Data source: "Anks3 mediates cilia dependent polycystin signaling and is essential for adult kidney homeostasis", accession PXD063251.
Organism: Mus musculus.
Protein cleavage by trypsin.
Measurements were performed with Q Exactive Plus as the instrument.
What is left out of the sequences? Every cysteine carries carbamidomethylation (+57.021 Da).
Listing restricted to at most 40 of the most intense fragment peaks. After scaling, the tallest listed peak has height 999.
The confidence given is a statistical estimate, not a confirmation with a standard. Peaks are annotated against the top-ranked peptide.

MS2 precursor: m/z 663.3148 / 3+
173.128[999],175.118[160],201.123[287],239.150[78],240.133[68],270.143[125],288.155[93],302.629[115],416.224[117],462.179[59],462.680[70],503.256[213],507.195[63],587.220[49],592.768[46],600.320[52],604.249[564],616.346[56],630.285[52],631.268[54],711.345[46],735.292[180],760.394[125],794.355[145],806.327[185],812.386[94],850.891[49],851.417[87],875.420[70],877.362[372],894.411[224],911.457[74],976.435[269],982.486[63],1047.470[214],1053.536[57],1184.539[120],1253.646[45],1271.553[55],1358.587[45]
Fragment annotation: 175.12 -> y1 | 507.20 -> y4 | 604.25 -> y5 | 302.63 -> y5++ | 735.29 -> y6 | 806.33 -> y7 | 877.36 -> y8 | 976.44 -> y9 | 1047.47 -> y10 | 1184.54 -> y11 | 592.77 -> y11++ | 1271.55 -> y12 | 1358.59 -> y13 | 794.36 -> y15++ | 850.89 -> y16++ | 894.41 -> y17++ | 201.12 -> b2 | 288.16 -> b3 | 1253.65 -> b13 | 587.22 -> y5-NH3 | 270.14 -> b3-H2O | 812.39 -> b16-H2O++ | 173.13 -> a2
Best hit: SLSLTQSSHAVAAMPCGDR (99%)
Mods: only the fixed ones | Molecular formula: C80H134N26O29S2 | Matched intensity: 77% | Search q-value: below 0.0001 | Species: Mus musculus | Neutral mass: 1986.923 Da | Order taken from the database: S1-L2, T5-Q6, C16-D18